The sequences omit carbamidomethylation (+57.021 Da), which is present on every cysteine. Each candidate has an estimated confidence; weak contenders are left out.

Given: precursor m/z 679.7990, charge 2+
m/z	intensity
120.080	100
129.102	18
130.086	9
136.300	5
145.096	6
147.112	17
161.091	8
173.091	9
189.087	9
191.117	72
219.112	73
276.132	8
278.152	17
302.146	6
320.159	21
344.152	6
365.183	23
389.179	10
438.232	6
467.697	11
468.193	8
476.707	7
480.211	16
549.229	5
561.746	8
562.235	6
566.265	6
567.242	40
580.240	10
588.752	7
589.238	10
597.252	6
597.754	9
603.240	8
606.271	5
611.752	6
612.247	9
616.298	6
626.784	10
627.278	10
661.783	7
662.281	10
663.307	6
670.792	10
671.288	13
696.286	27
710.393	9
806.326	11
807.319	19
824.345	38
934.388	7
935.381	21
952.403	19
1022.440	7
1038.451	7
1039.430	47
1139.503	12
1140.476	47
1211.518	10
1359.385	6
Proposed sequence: FATSQQESN[+0.9840]SMK
Estimated probability: 0.99
Alternative assignments: nothing close
PTMs: deamidation on N9
Calculated monoisotopic mass: 1357.5820 Da
Precursor mass error: +1.1 ppm
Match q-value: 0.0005
Source protein: Vitellogenin-6 (vit-6, P18948)
Taxon: Caenorhabditis elegans
What each peak is:
- 147.112: y1
- 278.152: y2
- 365.183: y3
- 480.211: y4
- 567.242: y5
- 696.286: y6
- 824.345: y7
- 952.403: y8
- 476.707: y8++
- 1039.430: y9
- 1140.476: y10
- 1211.518: y11
- 219.112: b2
- 320.159: b3
- 663.307: b6
- 129.102: y1-H2O
- 130.086: y1-NH3
- 549.229: y5-H2O
- 806.326: y7-H2O
- 807.319: y7-NH3
- 934.388: y8-H2O
- 935.381: y8-NH3
- 467.697: y8-H2O++
- 468.193: y8-NH3++
- 561.746: y10-H2O++
- 562.235: y10-NH3++
- 597.252: y11-H2O++
- 597.754: y11-NH3++
- 302.146: b3-H2O
- 389.179: b4-H2O
- 191.117: a2
- 670.792: parent-H2O++
- 671.288: parent-NH3++
- 145.096: int AT-CO
- 161.091: int TS-CO
- 173.091: int AT
- 189.087: int TS
- 120.080: imm F

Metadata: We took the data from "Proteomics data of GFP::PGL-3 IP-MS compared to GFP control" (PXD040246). Species: Caenorhabditis elegans. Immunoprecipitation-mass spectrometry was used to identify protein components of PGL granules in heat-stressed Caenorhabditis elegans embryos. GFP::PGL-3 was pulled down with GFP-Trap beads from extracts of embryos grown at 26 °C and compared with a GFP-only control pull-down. Recorded for this sample: material: embryos; treatment: heat stress (26 °C); extract: GFP-Trap immunoprecipitation. Protease used: trypsin. Data were collected with HCD fragmentation on Orbitrap Exploris 480.